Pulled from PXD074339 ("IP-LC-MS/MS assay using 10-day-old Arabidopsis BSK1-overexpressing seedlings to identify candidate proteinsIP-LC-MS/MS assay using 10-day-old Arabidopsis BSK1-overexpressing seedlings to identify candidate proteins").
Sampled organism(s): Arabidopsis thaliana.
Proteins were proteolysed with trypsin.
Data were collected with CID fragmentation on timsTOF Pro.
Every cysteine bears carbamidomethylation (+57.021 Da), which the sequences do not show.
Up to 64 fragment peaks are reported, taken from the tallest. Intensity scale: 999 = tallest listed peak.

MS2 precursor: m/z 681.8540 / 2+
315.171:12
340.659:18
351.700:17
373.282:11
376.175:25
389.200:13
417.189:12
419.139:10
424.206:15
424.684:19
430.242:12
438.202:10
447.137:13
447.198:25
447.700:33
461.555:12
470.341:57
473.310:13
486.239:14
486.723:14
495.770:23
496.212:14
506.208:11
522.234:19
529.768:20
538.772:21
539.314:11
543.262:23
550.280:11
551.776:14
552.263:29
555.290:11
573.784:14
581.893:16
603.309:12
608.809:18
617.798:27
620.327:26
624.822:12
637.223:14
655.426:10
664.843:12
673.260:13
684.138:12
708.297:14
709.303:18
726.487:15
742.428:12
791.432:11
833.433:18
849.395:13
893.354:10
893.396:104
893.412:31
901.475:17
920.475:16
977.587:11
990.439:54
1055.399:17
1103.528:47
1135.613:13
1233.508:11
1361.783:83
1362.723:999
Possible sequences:
1. SRYDDAANPLLK: highly likely
Molecular formula: C59H95N17O20
Calculated monoisotopic mass: 1361.6939 Da
Explained intensity: 64%
Bond coverage: 6 of 11
Measured neutral mass: 1361.693 Da
Explained peaks:
  373.282 y3
  470.341 y4
  655.426 y6
  522.234 b4
  708.297 b6
  893.396 b8
  447.198 b8²⁺
  990.439 b9
  1103.528 b10
  552.263 b10²⁺
  608.809 b11²⁺
  551.776 y10-NH3²⁺
  389.200 b3-H2O
  486.723 b9-H2O²⁺
  543.262 b10-H2O²⁺
  1362.723 p